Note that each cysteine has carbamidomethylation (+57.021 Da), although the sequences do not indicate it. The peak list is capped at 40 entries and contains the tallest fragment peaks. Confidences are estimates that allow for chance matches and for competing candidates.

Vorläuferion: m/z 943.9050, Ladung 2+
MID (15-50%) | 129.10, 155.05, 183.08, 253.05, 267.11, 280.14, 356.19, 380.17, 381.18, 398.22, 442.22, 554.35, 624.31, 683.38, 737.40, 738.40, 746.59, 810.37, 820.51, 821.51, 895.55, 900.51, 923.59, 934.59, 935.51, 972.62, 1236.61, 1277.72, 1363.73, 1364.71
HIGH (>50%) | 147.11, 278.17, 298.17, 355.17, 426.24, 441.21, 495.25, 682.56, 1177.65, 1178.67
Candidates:
1. S(+79.97)LDGASVNENHEIYMK	strong, 95%
PTMs: phosphorylation on S1 | Chemical formula: C76H120N21O31PS | Theoretical neutral mass: 1885.7917 Da | Precursor error: +2.0 ppm | Matched intensity: 62% | Measured neutral mass: 1885.795 Da | Stretches of unproven order: S1-D3, G4-A5, S6-V7, N8-E9, H11-E12
Ions assigned: y1-18 129.10 | y1 147.11 | b2-98 183.08 | a2 253.05 | y2 278.17 | b3-98 298.17 | b4-98 355.17 | b4-98 isotope 356.19 | b5-98 426.24 | y3 441.21 | y3 isotope 442.22 | y4 554.35 | y11^2 682.56 | y13^2 746.59 | y6 820.51 | y6 isotope 821.51 | y7 934.59 | y9 1177.65 | y9 isotope 1178.67 | y11 1363.73 | y11 isotope 1364.71

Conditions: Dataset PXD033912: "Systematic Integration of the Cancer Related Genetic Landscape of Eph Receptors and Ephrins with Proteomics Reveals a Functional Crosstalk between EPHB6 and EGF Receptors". This one is from Homo sapiens. Experimental condition: strain: HEK293 Flp-In T-REx; material: cells; extract: streptavidin pulldown (BioID). Data acquired on Orbitrap Fusion. Fragment masses are of low resolution, good to about 0.5 m/z.